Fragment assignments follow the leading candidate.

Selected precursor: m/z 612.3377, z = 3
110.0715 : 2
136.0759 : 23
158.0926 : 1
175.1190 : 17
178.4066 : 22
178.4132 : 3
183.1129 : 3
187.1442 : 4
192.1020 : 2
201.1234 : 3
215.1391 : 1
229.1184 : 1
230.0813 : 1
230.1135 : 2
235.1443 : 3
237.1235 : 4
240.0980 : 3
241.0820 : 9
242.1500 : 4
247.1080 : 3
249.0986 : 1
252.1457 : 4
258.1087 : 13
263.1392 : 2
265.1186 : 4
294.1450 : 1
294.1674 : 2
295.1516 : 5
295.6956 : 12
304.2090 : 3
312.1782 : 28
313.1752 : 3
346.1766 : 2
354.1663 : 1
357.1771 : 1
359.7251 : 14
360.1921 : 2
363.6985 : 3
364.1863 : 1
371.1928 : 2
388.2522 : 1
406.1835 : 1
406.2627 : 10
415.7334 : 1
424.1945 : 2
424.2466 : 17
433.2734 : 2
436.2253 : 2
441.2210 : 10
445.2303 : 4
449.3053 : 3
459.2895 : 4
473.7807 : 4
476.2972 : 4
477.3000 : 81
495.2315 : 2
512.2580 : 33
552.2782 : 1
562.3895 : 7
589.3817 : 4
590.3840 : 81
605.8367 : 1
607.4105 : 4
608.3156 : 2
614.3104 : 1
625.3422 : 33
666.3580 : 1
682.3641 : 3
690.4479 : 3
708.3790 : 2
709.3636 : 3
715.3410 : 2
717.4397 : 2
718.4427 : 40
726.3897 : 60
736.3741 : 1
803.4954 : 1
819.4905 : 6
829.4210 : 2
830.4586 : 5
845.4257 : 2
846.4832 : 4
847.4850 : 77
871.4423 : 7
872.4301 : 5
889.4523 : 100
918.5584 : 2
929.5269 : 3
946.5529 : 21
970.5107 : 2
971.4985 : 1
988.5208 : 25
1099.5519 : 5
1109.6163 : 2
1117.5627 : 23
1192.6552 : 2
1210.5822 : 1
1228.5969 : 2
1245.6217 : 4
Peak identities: [(175.1190, "y1 +R"), (312.1782, "y2 +H"), (441.2210, "y3 +E"), (512.2580, "y4 +A"), (625.3422, "y5 +L"), (313.1752, "y5++"), (726.3897, "y6 +T"), (363.6985, "y6++"), (889.4523, "y7 +Y"), (445.2303, "y7++"), (988.5208, "y8 +V"), (1117.5627, "y9 +E"), (1245.6217, "y10 +Q"), (406.2627, "b1 +(tmtpro)-T"), (477.3000, "b2 +A"), (590.3840, "b3 +L"), (718.4427, "b4 +Q"), (847.4850, "b5 +E"), (946.5529, "b6 +V"), (1109.6163, "b7 +Y"), (158.0926, "y1-NH3"), (294.1674, "y2-H2O"), (295.1516, "y2-NH3"), (424.1945, "y3-NH3"), (495.2315, "y4-NH3"), (608.3156, "y5-NH3"), (708.3790, "y6-H2O"), (709.3636, "y6-NH3"), (871.4423, "y7-H2O"), (872.4301, "y7-NH3"), (436.2253, "y7-H2O++"), (970.5107, "y8-H2O"), (971.4985, "y8-NH3"), (1099.5519, "y9-H2O"), (1228.5969, "y10-NH3"), (614.3104, "y10-H2O++"), (459.2895, "b2-H2O"), (830.4586, "b5-NH3"), (929.5269, "b6-NH3"), (1192.6552, "b8-H2O"), (449.3053, "a2"), (562.3895, "a3"), (690.4479, "a4"), (819.4905, "a5"), (918.5584, "a6"), (187.1442, "internal TL-CO"), (201.1234, "internal EV-CO"), (215.1391, "internal TL"), (229.1184, "internal EV"), (230.1135, "internal QE-CO"), (235.1443, "internal VY-CO"), (237.1235, "internal YT-CO"), (240.0980, "internal QE-H2O"), (242.1500, "internal LQ"), (247.1080, "internal YT-H2O"), (258.1087, "internal QE"), (263.1392, "internal VY"), (265.1186, "internal YT"), (346.1766, "internal VYT-H2O"), (357.1771, "internal QEV"), (364.1863, "internal VYT"), (371.1928, "internal LQE"), (110.0715, "immonium H"), (136.0759, "immonium Y")]
Possible sequences:
1. (tmtpro)-TALQEVYTLAEHR | 99%
Mods: a TMTpro tag on the N-terminus; Formula: C75[13C]7H132N20[15N]2O25; Monoisotopic mass: 1833.9910 Da; Share of listed intensity explained: 86%; Bond coverage: 12 of 12; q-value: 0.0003; Source protein: Importin-8 (IPO8, O15397); Taxon: Homo sapiens; Residues the ladder does not order: none

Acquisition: Organism(s): Homo sapiens. Recorded for this sample: strain: HCT116; material: cell lysate; extract: soluble fraction after 48-58 °C heat gradient; multiplexed treatments: water control, O-acetyl-ADP-ribose, ADP-ribose, nicotinamide, NAD, AMP (1 mM each). The protease here was trypsin. Instrument and fragmentation method: Orbitrap Fusion Lumos, HCD.